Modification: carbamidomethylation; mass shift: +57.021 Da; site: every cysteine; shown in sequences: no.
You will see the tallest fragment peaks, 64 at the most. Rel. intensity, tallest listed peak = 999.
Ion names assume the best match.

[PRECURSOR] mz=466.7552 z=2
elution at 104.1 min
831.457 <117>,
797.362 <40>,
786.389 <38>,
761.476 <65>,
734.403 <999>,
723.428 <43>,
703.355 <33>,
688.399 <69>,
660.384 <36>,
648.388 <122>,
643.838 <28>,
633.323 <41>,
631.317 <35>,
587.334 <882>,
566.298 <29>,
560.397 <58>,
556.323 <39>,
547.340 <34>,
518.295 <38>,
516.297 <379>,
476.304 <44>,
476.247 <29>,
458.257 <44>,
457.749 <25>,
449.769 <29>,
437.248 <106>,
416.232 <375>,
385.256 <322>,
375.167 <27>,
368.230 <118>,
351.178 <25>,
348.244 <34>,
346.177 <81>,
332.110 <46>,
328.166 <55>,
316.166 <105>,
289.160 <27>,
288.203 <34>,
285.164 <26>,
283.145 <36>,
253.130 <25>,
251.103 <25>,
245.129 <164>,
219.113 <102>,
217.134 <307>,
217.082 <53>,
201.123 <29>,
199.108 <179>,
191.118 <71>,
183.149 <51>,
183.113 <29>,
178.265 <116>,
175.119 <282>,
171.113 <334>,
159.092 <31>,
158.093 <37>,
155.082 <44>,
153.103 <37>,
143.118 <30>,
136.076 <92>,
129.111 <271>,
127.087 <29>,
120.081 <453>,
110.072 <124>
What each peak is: 120.081 (imm. F) | 158.093 (y1-NH3) | 171.113 (a2) | 175.119 (y1) | 191.118 (int. FA-CO) | 199.108 (b2) | 217.134 (int. PF-CO) | 219.113 (int. FA) | 245.129 (int. PF) | 288.203 (y2) | 316.166 (int. PFA) | 328.166 (b3-H2O) | 346.177 (b3) | 368.230 (y3-NH3) | 385.256 (y3) | 416.232 (y7^2) | 457.749 (p-H2O^2) | 516.297 (y4) | 587.334 (y5) | 734.403 (y6) | 831.457 (y7)
Candidates, best first:
1) TPFAMPLR (0.99)
Share of listed intensity explained: 71%
Backbone bonds with an ion: 7 of 7
Protein: Probable sugar ABC transporter, ATP-binding protein (RHE_CH02081, Q2K8H1)
Location: 272-279
Order not shown by the fragments: none

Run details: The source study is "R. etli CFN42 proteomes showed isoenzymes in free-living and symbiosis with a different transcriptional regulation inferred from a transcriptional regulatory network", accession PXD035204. Organism of origin: Rhizobium etli CFN 42. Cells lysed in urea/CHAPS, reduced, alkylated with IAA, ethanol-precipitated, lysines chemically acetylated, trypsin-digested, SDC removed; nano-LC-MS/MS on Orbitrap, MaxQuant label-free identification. Sample details: strain: CFN42; material: free-living cells; setting: free-living culture; time: 6 h growth; medium: minimal medium with ammonium chloride and succinate. Digestion enzyme: trypsin. For these measurements the instrument was LTQ and fragmentation was done by HCD.